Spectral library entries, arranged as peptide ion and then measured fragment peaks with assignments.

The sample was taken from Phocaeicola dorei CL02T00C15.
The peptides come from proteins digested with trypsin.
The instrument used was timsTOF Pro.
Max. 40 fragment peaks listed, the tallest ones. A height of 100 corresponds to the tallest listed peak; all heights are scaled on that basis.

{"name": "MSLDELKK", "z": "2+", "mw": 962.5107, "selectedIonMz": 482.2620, "data": [[275.207, 7, "y(2)+"], [341.212, 6], [347.214, 8], [358.162, 7, "internal LDE"], [367.182, 17], [370.227, 11], [407.736, 7, "y(7)-H2O++"], [416.224, 23], [416.742, 9, "y(7)++"], [425.209, 9], [425.716, 12], [435.750, 8], [445.188, 6], [446.197, 10], [458.260, 9], [464.734, 6], [469.292, 6], [473.255, 7, "p-H2O++"], [513.278, 8], [517.332, 13, "y(4)+"], [525.285, 10], [530.288, 8], [558.274, 8], [570.296, 7], [582.355, 6], [587.334, 7], [620.314, 7], [632.359, 43, "y(5)+"], [641.314, 9], [679.393, 9], [686.370, 7], [718.342, 9], [733.364, 24], [745.447, 54, "y(6)+"], [752.372, 6], [764.456, 6], [814.459, 7, "y(7)-H2O+"], [815.445, 8, "y(7)-NH3+"], [832.478, 100, "y(7)+"], [833.380, 7]]}
Reliability: very strong

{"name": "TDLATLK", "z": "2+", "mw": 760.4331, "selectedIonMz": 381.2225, "data": [[217.079, 6, "b(2)+"], [226.153, 6], [235.129, 6], [244.166, 47], [244.652, 7], [245.130, 6], [259.078, 16], [260.196, 7, "y(2)+"], [261.132, 5], [284.161, 6], [286.177, 7, "internal LAT"], [300.158, 9, "internal DLA"], [301.185, 15], [328.171, 8], [330.167, 6, "b(3)+"], [341.681, 17], [350.685, 8], [353.255, 6], [361.246, 30, "y(3)+"], [364.235, 13], [371.199, 8], [383.193, 10, "b(4)-H2O+"], [389.214, 7], [391.234, 37], [401.191, 12], [411.207, 14], [432.280, 32, "y(4)+"], [439.197, 11], [488.290, 100], [493.233, 5], [516.286, 7], [535.289, 7], [542.289, 14], [545.367, 54, "y(5)+"], [554.265, 7], [571.324, 9], [638.345, 6], [660.392, 55, "y(6)+"], [780.409, 9], [780.419, 8]]}
Reliability: very strong